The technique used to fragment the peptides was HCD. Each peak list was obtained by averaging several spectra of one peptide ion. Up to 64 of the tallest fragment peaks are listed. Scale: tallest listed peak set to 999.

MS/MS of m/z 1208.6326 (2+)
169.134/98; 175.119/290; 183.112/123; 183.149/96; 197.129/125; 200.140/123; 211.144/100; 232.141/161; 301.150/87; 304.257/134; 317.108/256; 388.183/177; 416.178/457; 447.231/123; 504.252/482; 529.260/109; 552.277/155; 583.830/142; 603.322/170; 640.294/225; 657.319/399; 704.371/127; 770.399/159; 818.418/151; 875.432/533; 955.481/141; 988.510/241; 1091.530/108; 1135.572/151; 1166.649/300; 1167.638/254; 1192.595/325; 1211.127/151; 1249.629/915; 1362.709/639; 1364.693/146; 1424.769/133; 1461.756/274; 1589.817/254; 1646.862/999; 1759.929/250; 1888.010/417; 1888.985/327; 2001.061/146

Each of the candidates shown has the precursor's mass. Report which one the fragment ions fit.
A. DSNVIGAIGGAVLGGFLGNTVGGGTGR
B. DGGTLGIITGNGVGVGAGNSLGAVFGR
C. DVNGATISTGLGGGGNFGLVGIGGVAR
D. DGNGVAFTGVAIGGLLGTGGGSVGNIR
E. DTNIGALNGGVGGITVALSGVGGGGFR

A, DSNVIGAIGGAVLGGFLGNTVGGGTGR. How many b and y ions does each candidate match? 26 for A, 2 for B, 1 for C, 1 for D and 1 for E.

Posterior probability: 99%
Peak identities: 1646.862 y19, 1249.629 y14, 1362.709 y15, 875.432 y10, 504.252 y6, 416.178 b4, 1888.010 y22, 657.319 b7, 1888.985 y22+i, 1192.595 y13, 175.119 y1, 1461.756 y16, 317.108 b3, 1167.638 b13, 1589.817 y18, 1759.929 y20, 988.510 y11, 640.294 b7-NH3, 388.183 a4, 603.322 y7, 232.141 y2, 770.399 b8, 818.418 y9, 1135.572 y12, 2001.061 y23, 955.481 b11, 704.371 y8, 447.231 y5, 529.260 b5, 301.150 int(SNV)